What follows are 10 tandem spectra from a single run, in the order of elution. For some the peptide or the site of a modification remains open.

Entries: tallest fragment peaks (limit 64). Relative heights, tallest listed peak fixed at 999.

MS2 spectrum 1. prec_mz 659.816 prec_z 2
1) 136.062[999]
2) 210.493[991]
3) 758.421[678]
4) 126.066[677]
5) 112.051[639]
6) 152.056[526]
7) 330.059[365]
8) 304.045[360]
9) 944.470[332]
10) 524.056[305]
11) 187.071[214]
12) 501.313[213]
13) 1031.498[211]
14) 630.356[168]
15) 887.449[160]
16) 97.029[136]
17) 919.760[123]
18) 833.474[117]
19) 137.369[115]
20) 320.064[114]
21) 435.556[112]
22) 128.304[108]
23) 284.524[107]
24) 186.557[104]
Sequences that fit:
* GETSGEGAEGAVVR	99%
Theoretical neutral mass: 1317.6161 Da; Matched intensity: 25%; Bonds covered: 7 of 13; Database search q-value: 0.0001
Peak labels: 501.31 y5, 630.36 y6, 758.42 y8, 887.45 y9, 944.47 y10, 1031.50 y11, 187.07 b2

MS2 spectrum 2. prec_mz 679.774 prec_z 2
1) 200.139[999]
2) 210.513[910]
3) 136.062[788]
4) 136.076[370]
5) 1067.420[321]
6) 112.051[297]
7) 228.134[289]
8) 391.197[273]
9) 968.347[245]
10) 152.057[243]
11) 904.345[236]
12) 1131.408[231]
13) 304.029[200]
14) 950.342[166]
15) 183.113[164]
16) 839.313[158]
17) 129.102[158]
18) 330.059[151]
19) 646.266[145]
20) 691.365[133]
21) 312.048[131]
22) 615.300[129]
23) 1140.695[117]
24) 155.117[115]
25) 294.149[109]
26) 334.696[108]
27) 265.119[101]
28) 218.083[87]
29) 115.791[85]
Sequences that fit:
* NLYEEGDDEM(ox)K	90%
Theoretical neutral mass: 1357.5344 Da; Matched intensity: 46%; Bonds covered: 4 of 10; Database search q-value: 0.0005
Peak labels: 294.15 y2, 839.31 y7, 968.35 y8, 1131.41 y9, 228.13 b2, 391.20 b3, 129.10 y1-H2O, 646.27 y6-CH4SO, 950.34 y8-H2O, 1067.42 y9-CH4SO, 200.14 a2, 136.08 Y immonium

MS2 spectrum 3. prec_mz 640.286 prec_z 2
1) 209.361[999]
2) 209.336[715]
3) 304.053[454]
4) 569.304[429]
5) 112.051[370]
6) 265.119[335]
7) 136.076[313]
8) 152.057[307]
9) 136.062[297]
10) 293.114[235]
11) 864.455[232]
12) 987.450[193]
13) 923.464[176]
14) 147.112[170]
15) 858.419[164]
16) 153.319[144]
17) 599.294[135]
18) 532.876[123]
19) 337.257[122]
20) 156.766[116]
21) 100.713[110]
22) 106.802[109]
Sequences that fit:
* YEEAM(ox)APEAPR	90%
Theoretical neutral mass: 1278.5551 Da; Matched intensity: 30%; Bonds covered: 3 of 10; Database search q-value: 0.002
Peak labels: 569.30 y5, 858.42 y8, 987.45 y9, 293.11 b2, 923.46 y9-CH4SO, 265.12 a2, 136.08 Y immonium

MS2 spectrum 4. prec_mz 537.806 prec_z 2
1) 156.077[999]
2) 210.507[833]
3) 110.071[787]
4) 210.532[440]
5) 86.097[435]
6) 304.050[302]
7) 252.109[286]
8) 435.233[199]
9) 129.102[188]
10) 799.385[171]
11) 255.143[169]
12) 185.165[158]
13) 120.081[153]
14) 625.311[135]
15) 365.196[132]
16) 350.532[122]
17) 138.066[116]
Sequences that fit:
* HNLLLTGAVH	90%
Theoretical neutral mass: 1073.5982 Da; Matched intensity: 52%; Bonds covered: 4 of 9; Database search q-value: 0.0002
Peak labels: 156.08 y1, 255.14 y2, 252.11 b2, 365.20 b3, 138.07 y1-H2O, 86.10 L/I immonium, 110.07 H immonium

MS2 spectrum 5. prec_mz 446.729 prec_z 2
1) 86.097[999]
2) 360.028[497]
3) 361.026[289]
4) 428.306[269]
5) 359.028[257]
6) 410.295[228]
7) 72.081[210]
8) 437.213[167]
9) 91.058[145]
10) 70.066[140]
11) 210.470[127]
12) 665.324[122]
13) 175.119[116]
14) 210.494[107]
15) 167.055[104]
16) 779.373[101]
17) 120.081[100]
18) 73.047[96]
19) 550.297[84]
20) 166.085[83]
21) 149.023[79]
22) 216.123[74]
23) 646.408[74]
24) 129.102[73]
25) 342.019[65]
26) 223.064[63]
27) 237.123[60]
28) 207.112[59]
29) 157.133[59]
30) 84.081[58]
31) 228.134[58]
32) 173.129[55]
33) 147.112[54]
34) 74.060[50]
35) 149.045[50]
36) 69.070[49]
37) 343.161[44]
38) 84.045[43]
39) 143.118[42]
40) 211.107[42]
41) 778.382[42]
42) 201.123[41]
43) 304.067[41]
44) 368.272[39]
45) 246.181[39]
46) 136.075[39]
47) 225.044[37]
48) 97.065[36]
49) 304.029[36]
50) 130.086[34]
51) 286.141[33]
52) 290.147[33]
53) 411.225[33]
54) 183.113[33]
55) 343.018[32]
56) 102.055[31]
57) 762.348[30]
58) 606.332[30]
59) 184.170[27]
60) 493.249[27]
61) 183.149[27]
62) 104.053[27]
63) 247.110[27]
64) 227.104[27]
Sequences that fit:
* NLDLFDR	98%
Theoretical neutral mass: 891.4450 Da; Matched intensity: 28%; Bonds covered: 5 of 6; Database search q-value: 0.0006
Peak labels: 175.12 y1, 290.15 y2, 437.21 y3, 550.30 y4, 665.32 y5, 228.13 b2, 343.16 b3, 211.11 b2-NH3, 86.10 L/I immonium, 120.08 F immonium

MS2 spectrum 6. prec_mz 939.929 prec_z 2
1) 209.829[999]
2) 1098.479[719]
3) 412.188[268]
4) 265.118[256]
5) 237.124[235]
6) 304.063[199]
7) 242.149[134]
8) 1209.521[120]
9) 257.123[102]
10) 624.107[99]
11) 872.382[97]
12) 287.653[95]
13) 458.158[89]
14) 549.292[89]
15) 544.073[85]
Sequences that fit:
* TYFLQQPEYC(cam)AETTK	90%
Theoretical neutral mass: 1877.8506 Da; Matched intensity: 56%; Bonds covered: 5 of 14; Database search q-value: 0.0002
Peak labels: 549.29 y5, 872.38 y7, 1098.48 y9, 265.12 b2, 412.19 b3, 1209.52 y10-NH3, 237.12 a2, 242.15 int. LQ, 257.12 int. QQ

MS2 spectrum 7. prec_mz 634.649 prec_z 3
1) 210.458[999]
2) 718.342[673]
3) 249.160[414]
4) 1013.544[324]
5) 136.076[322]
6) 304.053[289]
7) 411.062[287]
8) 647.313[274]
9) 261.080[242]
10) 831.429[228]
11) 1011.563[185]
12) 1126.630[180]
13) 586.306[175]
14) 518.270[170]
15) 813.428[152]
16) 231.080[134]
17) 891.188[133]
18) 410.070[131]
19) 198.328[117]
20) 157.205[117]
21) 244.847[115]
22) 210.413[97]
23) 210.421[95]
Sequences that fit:
* NPAQALVEM(ox)TLAEQQSR	90%
Theoretical neutral mass: 1900.9313 Da; Matched intensity: 26%; Bonds covered: 4 of 16; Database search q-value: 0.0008
Peak labels: 518.27 y4, 647.31 y5, 718.34 y6, 831.43 y7, 813.43 y7-H2O

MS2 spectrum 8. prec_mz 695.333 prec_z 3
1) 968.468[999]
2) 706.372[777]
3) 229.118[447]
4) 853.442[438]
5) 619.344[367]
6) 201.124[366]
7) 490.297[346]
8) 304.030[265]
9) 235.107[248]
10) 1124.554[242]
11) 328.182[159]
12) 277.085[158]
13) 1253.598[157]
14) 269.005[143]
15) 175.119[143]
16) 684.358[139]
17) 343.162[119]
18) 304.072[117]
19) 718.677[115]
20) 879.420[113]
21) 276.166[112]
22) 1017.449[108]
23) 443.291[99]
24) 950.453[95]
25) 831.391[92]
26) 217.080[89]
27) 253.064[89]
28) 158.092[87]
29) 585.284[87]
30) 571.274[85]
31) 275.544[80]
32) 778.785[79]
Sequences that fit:
* VEVENLM(ox)EGVDFSETLTR	99%
Theoretical neutral mass: 2082.9780 Da; Matched intensity: 83%; Bonds covered: 14 of 17; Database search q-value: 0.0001
Peak labels: 175.12 y1, 276.17 y2, 490.30 y4, 619.34 y5, 706.37 y6, 853.44 y7, 968.47 y8, 1124.55 y10, 1253.60 y11, 229.12 b2, 328.18 b3, 571.27 b5, 684.36 b6, 831.39 b7, 1017.45 b9, 158.09 y1-NH3, 950.45 y8-H2O, 201.12 a2, 217.08 int. SE, 235.11 int. FS, 277.09 int. M(ox)E, 343.16 int. VEN

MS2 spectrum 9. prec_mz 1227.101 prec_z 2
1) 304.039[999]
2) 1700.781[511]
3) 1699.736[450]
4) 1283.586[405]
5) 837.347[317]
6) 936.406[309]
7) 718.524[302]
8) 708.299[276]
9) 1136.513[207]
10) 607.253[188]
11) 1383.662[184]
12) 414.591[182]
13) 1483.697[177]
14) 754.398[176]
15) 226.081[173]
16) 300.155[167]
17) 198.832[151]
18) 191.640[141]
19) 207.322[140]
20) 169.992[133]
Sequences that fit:
* ADLLNQVSETVFSLVETTEDDK	90%
Theoretical neutral mass: 2452.1857 Da; Matched intensity: 40%; Bonds covered: 9 of 21; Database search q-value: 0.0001
Peak labels: 607.25 y5, 708.30 y6, 837.35 y7, 936.41 y8, 1136.51 y10, 1283.59 y11, 1483.70 y13, 300.16 b3, 754.40 b7

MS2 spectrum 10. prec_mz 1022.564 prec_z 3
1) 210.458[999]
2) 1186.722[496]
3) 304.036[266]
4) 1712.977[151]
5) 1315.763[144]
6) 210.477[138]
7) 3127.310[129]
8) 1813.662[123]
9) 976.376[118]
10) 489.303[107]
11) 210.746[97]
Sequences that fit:
* SDDVLLELQQVLPATQEPLLQVFGTALK	60%
Peak labels: 489.30 y5, 1186.72 y11, 1315.76 y12, 1712.98 y16

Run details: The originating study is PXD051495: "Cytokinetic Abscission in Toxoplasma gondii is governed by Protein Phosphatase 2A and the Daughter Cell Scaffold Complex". Sample origin: Toxoplasma gondii. The study characterizes a predicted protein phosphatase 2A complex (PP2A-2) and Daughter Cell Scaffold proteins needed for cytokinetic abscission in Toxoplasma gondii tachyzoites. Co-immunoprecipitation of epitope-tagged PP2A-A2 (myc) and PP2A-C2 (Ty) from conditional knockdown strains, with the parental DiCre strain as control, was analysed by mass spectrometry to find interacting partners, in one biological replicate; the soluble input fraction was also analysed. Proteins were cut into peptides with trypsin. What were the spectra measured on? Q Exactive HF.